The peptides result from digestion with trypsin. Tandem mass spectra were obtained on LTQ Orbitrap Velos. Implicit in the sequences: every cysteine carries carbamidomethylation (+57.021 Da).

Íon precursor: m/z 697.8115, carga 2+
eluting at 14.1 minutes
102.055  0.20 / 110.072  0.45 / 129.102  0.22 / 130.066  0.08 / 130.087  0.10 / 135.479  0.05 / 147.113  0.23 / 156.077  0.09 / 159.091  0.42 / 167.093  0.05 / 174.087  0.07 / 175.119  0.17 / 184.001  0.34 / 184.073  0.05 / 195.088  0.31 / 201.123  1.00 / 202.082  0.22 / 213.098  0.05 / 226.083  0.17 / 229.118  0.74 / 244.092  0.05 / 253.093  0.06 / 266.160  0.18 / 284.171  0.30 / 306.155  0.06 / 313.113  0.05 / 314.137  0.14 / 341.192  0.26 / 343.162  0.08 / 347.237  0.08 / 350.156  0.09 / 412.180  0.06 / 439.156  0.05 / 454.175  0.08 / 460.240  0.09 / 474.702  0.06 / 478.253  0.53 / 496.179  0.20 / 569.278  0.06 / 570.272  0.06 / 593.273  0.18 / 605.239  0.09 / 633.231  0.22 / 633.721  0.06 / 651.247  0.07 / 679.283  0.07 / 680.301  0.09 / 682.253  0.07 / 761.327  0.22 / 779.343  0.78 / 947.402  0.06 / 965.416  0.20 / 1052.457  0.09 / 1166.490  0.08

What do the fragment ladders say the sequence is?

The neutral mass is 1393.608 Da for the 2+ precursor at m/z 697.8115.

y ladder as read from the C-terminus, with water plus a proton (19.018) as the base:
y1 147.113: +128.095 = K
y2 284.171: +137.058 = H
y3 341.192: +57.021 = G
y4 478.253: +137.061 = H
y5 593.273: +115.020 = D
y? 779.343: +186.070 = a gap that fits W, or A + D, or E + G (order open)
y? 965.416: +186.073 = W
y? 1052.457: +87.041 = S
y? 1166.490: +114.033 = N
Taking the last y ion from MH+ leaves 228.13 = a gap that fits D + L/I, or E + V (order open)

b ladder, read from the N-terminal end, beginning with a proton (1.007):
b2 229.118: +228.111 = a gap that fits D + L/I, or E + V, or M + P (order open)
b3 343.162: +114.044 = N

Sequence with mass gaps: [228.111 Da]NSW[186.070 Da]DHGHK.

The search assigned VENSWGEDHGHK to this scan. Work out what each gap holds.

228.111: VE, 228.111 by calculation
186.070: GE, 186.064 by calculation
Its calculated mass is 1393.601 Da, and the precursor gives 1393.608.

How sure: very high, 99%
Peaks accounted for:
- 201.123: a2
- 779.343: y7
- 229.118: b2
- 478.253: y4
- 110.072: immonium H
- 159.091: immonium W
- 195.088: int HG
- 284.171: y2
- 341.192: y3
- 147.113: y1
- 761.327: y7-H2O
- 202.082: int NS
- 129.102: y1-H2O
- 102.055: immonium E
- 965.416: y8
- 266.160: y2-H2O
- 593.273: y5
- 226.083: int EN-H2O
- 130.087: y1-NH3
- 1052.457: y9
- 460.240: y4-H2O
- 1166.490: y10
- 343.162: b3
- 174.087: int NS-CO
- 947.402: y8-H2O
- 412.180: b4-H2O
- 253.093: int DH
- 474.702: y8-NH3++
- 439.156: int GEDH
- 167.093: int HG-CO
- 244.092: int EN
- 184.073: int NS-H2O